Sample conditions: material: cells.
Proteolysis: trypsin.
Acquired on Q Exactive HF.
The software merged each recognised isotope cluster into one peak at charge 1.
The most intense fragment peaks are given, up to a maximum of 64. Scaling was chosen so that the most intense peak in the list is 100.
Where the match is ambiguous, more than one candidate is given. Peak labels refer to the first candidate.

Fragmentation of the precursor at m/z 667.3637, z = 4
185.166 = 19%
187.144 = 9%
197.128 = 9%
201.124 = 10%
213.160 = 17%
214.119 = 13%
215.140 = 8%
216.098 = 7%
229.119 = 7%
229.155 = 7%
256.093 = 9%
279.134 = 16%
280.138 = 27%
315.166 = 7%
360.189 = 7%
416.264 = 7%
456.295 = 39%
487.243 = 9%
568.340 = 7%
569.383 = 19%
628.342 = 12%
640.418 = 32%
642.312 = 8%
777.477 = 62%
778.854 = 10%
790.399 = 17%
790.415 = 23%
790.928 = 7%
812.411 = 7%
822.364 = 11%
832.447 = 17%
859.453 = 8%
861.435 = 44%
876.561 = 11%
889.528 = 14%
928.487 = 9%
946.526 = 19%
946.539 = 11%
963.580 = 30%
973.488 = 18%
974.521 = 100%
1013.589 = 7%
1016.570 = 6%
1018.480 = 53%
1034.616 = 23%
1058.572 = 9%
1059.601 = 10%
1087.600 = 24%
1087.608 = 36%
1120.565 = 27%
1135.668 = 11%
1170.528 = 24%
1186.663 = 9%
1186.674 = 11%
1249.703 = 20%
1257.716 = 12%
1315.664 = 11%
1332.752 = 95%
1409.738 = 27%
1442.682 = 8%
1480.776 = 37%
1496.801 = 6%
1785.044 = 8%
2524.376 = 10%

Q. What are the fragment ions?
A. 456.295 y4, 569.383 y5, 640.418 y6, 777.477 y7, 963.580 y9, 1034.616 y10, 1135.668 y11, 568.340 y11²⁺, 1249.703 y12, 1409.738 y13, 1480.776 y14, 2524.376 y24, 214.119 b3, 790.399 b8, 861.435 b9, 974.521 b10, 1087.600 b11, 1186.674 b12, 1257.716 b13, 946.526 a10, 185.166 int(IV-CO), 213.160 int(IV), 216.098 int(NT)

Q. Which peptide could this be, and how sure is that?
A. AAAAHRPDALIVAC[Carbamidomethyl]NTASVHALPALR (prob. 0.99)

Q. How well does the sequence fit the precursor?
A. The calculated m/z is 667.3631, so the error is +0.8 ppm.

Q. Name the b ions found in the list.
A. b3, b8, b9, b10, b11, b12 and b13.

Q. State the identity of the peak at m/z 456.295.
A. The ion y4 accounts for m/z 456.295: the last 4 residues (PALR), charge 1+.